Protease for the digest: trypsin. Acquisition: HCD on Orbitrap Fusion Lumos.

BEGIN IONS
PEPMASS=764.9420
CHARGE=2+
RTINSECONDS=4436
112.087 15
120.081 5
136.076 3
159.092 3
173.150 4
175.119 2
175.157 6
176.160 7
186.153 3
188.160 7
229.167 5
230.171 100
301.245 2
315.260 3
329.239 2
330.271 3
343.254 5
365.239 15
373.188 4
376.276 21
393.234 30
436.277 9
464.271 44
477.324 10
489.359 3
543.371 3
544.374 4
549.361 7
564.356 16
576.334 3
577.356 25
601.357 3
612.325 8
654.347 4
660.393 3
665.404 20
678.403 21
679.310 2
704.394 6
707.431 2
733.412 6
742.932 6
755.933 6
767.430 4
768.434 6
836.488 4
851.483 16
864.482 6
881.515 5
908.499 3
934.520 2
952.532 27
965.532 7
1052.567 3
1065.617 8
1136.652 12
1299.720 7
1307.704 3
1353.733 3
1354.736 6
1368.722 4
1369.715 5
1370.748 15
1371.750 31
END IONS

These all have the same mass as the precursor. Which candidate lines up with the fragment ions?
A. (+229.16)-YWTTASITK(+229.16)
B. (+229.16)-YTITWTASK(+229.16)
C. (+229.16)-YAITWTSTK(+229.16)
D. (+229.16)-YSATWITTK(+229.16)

C fits best. Matched b and y ions: 5 for A, 3 for B, 15 for C and 5 for D.

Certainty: very high
Peaks accounted for: {"Imm-Y": 136.076, "Imm-W": 159.092, "intact tag": 230.171, "a1": 365.239, "y1": 376.276, "b1": 393.234, "a2": 436.277, "b2": 464.271, "y2": 477.324, "a3": 549.361, "y3": 564.356, "b3": 577.356, "b4-H2O": 660.393, "y4": 665.404, "b4": 678.403, "precursor-H2O²⁺": 755.933, "a5": 836.488, "y5": 851.483, "b5": 864.482, "y6-H2O": 934.520, "y6": 952.532, "b6": 965.532, "b7": 1052.567, "y7": 1065.617, "y8": 1136.652}